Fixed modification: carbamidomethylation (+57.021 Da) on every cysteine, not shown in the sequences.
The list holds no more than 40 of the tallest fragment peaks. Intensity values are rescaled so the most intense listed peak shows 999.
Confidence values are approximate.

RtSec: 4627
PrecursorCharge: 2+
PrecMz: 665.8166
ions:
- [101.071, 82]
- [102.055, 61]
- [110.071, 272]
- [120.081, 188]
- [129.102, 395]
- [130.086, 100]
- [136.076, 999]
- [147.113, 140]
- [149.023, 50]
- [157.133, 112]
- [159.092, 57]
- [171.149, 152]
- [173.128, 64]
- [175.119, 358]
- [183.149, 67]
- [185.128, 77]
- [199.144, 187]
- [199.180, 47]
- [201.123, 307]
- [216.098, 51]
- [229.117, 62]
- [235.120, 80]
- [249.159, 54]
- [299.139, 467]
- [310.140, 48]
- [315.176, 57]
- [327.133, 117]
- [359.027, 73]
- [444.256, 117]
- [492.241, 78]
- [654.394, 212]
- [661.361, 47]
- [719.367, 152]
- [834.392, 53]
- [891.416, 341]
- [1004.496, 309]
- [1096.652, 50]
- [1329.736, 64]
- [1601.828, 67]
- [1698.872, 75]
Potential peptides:
1. YYLGDNLTSER (confidence 0.99)
Modifications: none
Theoretical neutral mass: 1329.6201 Da
Mass error: -1.1 ppm
Bond coverage: 6 of 10
Stretches of unproven order: N6-L7, T8-E10
Fragment matches: 102.055 = imm E, 136.076 = imm Y, 175.119 = y1, 299.139 = a2, 327.133 = b2, 492.241 = y4, 719.367 = y6, 834.392 = y7, 891.416 = y8, 1004.496 = y9
Likely co-fragmented peptide: VVVPPDYGNTATKPIPATR, charge 3, m/z 666.03; its peaks: 199.144 = b2, 444.256 = y4, 654.394 = y6, 1601.828 = y15, 1698.872 = y16

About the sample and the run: Derived from Schistosoma mansoni. Enzyme: trypsin.